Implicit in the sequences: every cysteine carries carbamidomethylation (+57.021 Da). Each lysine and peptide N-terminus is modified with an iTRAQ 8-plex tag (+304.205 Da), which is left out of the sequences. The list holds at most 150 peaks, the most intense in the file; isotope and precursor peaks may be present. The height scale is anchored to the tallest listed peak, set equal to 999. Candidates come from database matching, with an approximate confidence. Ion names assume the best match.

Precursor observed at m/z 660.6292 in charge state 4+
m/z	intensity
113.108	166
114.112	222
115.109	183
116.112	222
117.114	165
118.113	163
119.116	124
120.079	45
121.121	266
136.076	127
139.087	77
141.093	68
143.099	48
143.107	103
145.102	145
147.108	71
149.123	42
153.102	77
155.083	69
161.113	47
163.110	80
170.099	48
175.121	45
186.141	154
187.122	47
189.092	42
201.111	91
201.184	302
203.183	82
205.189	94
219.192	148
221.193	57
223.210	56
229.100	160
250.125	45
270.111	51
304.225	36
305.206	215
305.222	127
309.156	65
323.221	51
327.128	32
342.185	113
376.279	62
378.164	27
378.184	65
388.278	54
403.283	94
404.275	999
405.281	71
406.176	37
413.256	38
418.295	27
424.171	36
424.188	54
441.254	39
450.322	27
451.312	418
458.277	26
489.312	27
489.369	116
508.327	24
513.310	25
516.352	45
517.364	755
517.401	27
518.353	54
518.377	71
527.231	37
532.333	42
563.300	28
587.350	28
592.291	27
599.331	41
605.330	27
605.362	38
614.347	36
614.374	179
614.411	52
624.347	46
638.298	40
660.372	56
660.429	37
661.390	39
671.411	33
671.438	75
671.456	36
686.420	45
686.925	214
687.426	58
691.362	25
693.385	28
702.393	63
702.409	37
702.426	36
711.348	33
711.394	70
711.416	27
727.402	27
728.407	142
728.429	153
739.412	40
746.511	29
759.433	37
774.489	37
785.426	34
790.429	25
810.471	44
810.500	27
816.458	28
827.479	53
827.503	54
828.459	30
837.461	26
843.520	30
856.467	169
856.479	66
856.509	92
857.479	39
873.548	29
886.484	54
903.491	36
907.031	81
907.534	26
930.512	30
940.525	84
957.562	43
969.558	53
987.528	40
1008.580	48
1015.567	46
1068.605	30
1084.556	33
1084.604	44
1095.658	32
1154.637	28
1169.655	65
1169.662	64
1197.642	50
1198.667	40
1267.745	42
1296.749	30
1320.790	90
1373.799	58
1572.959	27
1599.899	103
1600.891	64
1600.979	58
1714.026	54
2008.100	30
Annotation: y1 (451.312), y2 (614.374), y3 (728.429), y4 (827.503), y8 (1267.745), b1 (404.275), b2 (517.364), b3 (614.411), b4 (671.438), b7 (940.525), b8²⁺ (686.925), b11 (1714.026), b12²⁺ (907.031), y3-NH3 (711.394), y4-NH3 (810.471), a1 (376.279), a2 (489.369), PGPG internal (309.156), GPGD internal (327.128), PMI internal (342.185), PMIV internal (441.254), PGDK internal (702.409), PGPGDK internal (856.479), Y immonium (136.076), reporter (113.108), reporter (114.112), reporter (115.109), reporter (116.112), reporter (117.114), reporter (118.113), reporter (119.116), reporter (121.121), b1+i (405.281), b8²⁺+i (687.426), PGPGDK internal+i (857.479), b12²⁺+i (907.534)
Likeliest peptide: VIPGPGDKPMIVVNYK
Probability: 99%
Modifications: only the fixed ones | Chemical formula: C101[13C]21H203N28[15N]3O30S | Calculated mass: 2638.5648 Da | Explained intensity: 47% | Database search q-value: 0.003 | Neutral mass: 2638.488 Da

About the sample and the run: The specimen is from Arachis hypogaea. Sample conditions: run type: fraction series; material: shell; extract: high-pH reversed-phase peptide fraction; itraq channels: mixed treatment conditions. Peptides were generated by digestion with trypsin. MS/MS acquired on TripleTOF 5600.